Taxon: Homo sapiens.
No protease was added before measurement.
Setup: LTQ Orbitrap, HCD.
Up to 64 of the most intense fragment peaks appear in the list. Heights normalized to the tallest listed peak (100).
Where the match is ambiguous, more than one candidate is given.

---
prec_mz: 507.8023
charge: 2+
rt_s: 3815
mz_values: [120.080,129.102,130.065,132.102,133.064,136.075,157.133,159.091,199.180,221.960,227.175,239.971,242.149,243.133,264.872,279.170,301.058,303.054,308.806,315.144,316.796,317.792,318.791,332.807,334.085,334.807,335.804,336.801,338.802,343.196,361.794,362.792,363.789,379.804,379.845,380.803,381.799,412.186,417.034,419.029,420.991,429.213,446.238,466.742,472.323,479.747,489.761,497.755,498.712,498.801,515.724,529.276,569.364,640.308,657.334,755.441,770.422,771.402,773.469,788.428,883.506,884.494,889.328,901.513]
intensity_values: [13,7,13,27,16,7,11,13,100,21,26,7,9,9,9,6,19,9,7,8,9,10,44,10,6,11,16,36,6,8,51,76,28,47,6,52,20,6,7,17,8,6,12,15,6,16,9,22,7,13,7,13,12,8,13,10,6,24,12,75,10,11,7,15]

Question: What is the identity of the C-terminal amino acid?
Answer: Leucine or isoleucine (L/I).

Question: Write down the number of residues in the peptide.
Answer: 8 residues long.

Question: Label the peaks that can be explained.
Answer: {"132.102": "y1", "446.238": "y3", "788.428": "y6", "901.513": "y7", "227.175": "b2", "569.364": "b5", "755.441": "b6", "883.506": "b7", "242.149": "y2-H2O", "243.133": "y2-NH3", "429.213": "y3-NH3", "770.422": "y6-H2O", "771.402": "y6-NH3", "884.494": "y7-NH3", "199.180": "a2", "498.801": "p-H2O^2", "343.196": "int. DKV", "529.276": "int. DKVW", "159.091": "W immonium"}

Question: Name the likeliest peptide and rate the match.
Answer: LIDKVWQL
Conf.: 0.99

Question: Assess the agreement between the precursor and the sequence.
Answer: With a calculated m/z of 507.8028, the error comes to -0.9 ppm.

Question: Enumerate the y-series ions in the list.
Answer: y1, y3, y6 and y7.

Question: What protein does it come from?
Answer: SEC14-like protein 1 (SEC14L1, Q92503), residues 594 to 601.

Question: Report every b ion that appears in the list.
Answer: b2, b5, b6 and b7.